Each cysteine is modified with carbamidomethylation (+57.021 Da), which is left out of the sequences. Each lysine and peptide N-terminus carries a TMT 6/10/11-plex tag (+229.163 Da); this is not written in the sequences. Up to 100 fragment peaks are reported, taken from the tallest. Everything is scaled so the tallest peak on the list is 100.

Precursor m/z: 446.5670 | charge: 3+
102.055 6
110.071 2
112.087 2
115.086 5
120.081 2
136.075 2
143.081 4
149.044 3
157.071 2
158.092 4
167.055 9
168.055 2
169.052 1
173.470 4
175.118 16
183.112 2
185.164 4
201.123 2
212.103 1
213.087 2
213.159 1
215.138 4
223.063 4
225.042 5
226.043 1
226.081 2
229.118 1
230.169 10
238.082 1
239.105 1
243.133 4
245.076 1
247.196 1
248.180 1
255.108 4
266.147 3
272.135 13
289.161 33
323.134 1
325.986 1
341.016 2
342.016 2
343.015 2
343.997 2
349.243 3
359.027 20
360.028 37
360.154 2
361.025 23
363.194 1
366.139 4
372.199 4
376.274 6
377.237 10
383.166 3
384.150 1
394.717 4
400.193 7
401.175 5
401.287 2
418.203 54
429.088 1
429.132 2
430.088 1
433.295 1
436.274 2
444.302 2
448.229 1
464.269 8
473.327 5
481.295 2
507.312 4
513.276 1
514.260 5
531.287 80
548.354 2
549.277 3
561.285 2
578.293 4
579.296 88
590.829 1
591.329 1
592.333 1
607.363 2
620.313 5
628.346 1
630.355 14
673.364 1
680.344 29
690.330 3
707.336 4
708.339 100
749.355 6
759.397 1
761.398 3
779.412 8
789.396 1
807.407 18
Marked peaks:
m/z 102.055: imm. E
m/z 112.087: imm. R-NH3
m/z 120.081: imm. F
m/z 158.092: y(1)-NH3
m/z 175.118: y(1)
m/z 185.164: internal VI-CO
m/z 201.123: internal EV-CO
m/z 213.159: internal VI
m/z 215.138: internal IE-CO
m/z 229.118: internal EV
m/z 230.169: cleaved tag
m/z 243.133: internal IE
m/z 245.076: internal DE
m/z 266.147: y(4)^2+
m/z 272.135: y(2)-NH3
m/z 289.161: y(2)
m/z 349.243: a(1)
m/z 377.237: b(1)
m/z 400.193: y(3)-H2O
m/z 401.175: y(3)-NH3
m/z 418.203: y(3)
m/z 436.274: a(2)
m/z 464.269: b(2)
m/z 513.276: y(4)-H2O
m/z 514.260: y(4)-NH3
m/z 531.287: y(4)
m/z 561.285: b(3)-H2O
m/z 579.296: b(3)
m/z 630.355: y(5)
m/z 680.344: a(4)
m/z 690.330: b(4)-H2O
m/z 708.339: b(4)
m/z 759.397: y(6)
m/z 779.412: a(5)
m/z 789.396: b(5)-H2O
m/z 807.407: b(5)
Sequence: FSDEVIENR
Estimated confidence: confident
Modified residues: only the fixed ones; Bond coverage: 8 of 8; Source protein: Sorting nexin-3 (CTHT_0011560, G0S0X3); Protein's organism: Chaetomium thermophilum; Order taken from the database: none

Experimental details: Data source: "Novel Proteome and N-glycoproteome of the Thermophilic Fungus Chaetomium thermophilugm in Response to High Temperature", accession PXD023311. Organism(s): Thermochaetoides thermophila. Recorded for this sample: strain: CGMCC 3.17990; material: mycelium; medium: CCM medium; time: 3 days growth; temperature: 30, 50 and 55 °C mixed in one TMT set; fraction: 2. Digestion was done with trypsin. Spectra were recorded on Q Exactive Plus using HCD fragmentation.